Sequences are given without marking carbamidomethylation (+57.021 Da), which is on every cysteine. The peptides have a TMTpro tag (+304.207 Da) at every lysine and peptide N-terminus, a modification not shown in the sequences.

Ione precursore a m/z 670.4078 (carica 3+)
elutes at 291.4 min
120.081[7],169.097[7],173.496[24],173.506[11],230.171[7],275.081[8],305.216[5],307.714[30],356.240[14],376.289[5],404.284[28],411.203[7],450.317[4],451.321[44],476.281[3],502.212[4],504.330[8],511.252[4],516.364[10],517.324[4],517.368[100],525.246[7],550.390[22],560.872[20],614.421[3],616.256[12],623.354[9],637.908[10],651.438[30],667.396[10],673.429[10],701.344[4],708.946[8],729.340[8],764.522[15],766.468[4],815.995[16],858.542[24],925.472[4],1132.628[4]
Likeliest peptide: VIPPFCNLLTVK (almost certain, 99%)
Elemental formula: C82[13C]14H159N17[15N]4O22S
Precursor error: -1.2 ppm
Matched intensity: 58%
Bonds covered: 9 of 11
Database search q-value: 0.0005
Protein: Importin subunit alpha-3 (Kpna4, O35343)
Precursor neutral mass: 2008.202 Da
Specificity: one end was not made by the enzyme
Explained peaks:
120.081[7] <immonium F>,169.097[7] <unknown>,173.496[24] <unknown>,173.506[11] <unknown>,230.171[7] <unknown>,275.081[8] <CN internal>,305.216[5] <whole tag>,307.714[30] <unknown>,356.240[14] <unknown>,376.289[5] <a1>,404.284[28] <b1>,411.203[7] <unknown>,450.317[4] <unknown>,451.321[44] <y1>,476.281[3] <unknown>,502.212[4] <PPFC internal>,504.330[8] <unknown>,511.252[4] <unknown>,516.364[10] <unknown>,517.324[4] <unknown>,517.368[100] <b2>,525.246[7] <unknown>,550.390[22] <y2>,560.872[20] <unknown>,614.421[3] <b3>,616.256[12] <PPFCN internal>,623.354[9] <unknown>,637.908[10] <unknown>,651.438[30] <y3>,667.396[10] <unknown>,673.429[10] <unknown>,701.344[4] <unknown>,708.946[8] <unknown>,729.340[8] <PPFCNL internal>,764.522[15] <y4>,766.468[4] <unknown>,815.995[16] <unknown>,858.542[24] <b5>,925.472[4] <unknown>,1132.628[4] <b7>

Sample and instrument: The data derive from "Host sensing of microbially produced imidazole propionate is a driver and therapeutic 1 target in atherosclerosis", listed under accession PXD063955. The origin of the sample is Mus musculus. Digestion protease: trypsin. The measurements used Orbitrap Fusion as the mass spectrometer and HCD for fragmentation.